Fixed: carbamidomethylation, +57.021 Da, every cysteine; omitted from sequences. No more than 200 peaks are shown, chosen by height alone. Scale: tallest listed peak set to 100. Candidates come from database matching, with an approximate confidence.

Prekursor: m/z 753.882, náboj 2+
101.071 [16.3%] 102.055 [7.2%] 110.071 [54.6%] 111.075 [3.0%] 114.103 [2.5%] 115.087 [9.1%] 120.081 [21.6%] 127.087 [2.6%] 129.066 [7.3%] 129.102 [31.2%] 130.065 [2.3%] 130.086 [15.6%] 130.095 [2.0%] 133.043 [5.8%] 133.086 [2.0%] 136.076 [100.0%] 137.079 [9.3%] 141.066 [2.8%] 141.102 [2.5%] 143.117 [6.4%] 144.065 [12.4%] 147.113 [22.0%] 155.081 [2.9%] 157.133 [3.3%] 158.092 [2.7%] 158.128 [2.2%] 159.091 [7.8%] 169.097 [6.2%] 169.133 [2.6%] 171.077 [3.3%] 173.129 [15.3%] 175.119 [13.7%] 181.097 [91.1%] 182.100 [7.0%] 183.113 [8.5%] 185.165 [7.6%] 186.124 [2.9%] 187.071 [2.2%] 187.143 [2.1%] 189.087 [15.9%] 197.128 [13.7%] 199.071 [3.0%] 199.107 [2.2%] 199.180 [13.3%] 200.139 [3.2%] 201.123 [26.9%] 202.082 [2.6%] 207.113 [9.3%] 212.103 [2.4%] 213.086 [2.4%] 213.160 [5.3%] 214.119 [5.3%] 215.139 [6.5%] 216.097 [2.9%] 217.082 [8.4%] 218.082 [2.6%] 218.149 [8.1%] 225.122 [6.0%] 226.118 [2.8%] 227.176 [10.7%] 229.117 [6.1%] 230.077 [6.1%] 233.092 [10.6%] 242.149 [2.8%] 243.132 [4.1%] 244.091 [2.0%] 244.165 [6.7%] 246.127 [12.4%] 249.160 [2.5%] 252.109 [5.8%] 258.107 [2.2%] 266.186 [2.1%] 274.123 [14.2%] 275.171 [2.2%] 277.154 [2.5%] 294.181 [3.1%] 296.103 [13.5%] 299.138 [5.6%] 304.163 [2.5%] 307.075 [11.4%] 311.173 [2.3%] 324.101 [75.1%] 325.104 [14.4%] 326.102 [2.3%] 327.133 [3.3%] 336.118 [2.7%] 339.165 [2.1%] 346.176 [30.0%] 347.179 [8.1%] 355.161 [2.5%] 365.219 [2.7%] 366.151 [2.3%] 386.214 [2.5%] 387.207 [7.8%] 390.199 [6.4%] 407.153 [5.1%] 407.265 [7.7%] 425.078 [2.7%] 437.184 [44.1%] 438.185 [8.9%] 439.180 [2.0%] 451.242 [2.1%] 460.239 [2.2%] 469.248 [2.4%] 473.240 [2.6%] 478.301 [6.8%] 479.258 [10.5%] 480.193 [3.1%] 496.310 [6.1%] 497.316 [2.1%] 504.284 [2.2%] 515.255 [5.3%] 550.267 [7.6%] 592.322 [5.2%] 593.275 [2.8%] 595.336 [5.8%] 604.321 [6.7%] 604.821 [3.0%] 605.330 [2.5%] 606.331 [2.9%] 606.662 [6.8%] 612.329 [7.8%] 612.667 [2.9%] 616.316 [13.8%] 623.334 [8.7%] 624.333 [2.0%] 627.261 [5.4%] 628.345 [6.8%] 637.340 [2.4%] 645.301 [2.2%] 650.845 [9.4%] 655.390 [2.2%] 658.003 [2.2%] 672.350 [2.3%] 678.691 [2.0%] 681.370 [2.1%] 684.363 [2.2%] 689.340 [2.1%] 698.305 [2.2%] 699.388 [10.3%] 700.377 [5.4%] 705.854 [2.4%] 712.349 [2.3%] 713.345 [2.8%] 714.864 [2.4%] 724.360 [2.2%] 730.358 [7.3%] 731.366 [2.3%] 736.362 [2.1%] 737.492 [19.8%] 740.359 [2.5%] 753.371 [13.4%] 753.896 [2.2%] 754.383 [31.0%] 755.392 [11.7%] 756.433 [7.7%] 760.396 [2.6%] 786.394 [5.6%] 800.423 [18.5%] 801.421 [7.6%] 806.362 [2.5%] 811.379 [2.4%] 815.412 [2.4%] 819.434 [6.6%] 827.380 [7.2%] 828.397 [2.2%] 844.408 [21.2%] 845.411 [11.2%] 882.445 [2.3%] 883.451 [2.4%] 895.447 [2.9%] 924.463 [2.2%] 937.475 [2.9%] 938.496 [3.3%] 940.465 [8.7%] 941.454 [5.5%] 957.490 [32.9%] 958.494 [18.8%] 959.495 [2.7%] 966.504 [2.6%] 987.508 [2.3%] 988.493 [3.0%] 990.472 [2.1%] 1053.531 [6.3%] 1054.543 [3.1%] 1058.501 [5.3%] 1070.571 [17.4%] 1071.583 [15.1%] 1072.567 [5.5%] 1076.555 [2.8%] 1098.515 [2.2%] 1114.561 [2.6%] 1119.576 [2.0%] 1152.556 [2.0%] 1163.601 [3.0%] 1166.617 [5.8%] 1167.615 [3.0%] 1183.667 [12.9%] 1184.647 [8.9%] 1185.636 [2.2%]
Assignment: YCLIINNHNFAK
Chance of being right: 99%
Modifications: only the fixed ones
Monoisotopic mass: 1505.7449 Da
Explained intensity: 47%
Source protein: Caspase-8 (CASP8, Q14790)
Location: 235-246
Observed mass: 1505.749 Da
Residues whose order the peaks leave open: none
Peak labels:
  136.076 imm(Y)
  324.101 b2
  110.071 imm(H)
  437.184 b3
  957.490 y8
  129.102 y1-H2O
  201.123 y2-NH3
  147.113 y1
  120.081 imm(F)
  844.408 y7
  958.494 y8 isotope
  1070.571 y9
  130.086 y1-NH3
  1071.583 y9 isotope
  325.104 b2 isotope
  274.123 int(CL)
  616.316 y5
  296.103 a2
  199.180 int(LI-CO)
  1183.667 y10
  246.127 int(CL-CO)
  845.411 y7 isotope
  227.176 int(LI)
  479.258 y4
  137.079 imm(Y) isotope
  438.185 b3 isotope
  940.465 y8-NH3
  218.149 y2
  387.207 int(CLI)
  550.267 b4
  730.358 y6
  827.380 y7-NH3
  1053.531 y9-NH3
  252.109 int(NH)
  133.043 imm(C(cam))
  1166.617 y10-NH3
  592.322 y10^2
  200.139 y2-H2O
  480.193 int(NNHN)
  1054.543 y9-NH3 isotope
  111.075 imm(H) isotope
  1167.615 y10-NH3 isotope
  713.345 y6-NH3
  365.219 y3
  959.495 y8 2nd isotope
  731.366 y6 isotope
  366.151 int(NNH)
  672.350 y11^2
  645.301 b10^2

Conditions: Source organism: Homo sapiens. Recorded for this sample: run type: fraction series; strain: MHCC97H; material: cells; health: hepatocellular carcinoma; method: Q Exactive, data-dependent LC-MS/MS. Fragmentation by HCD.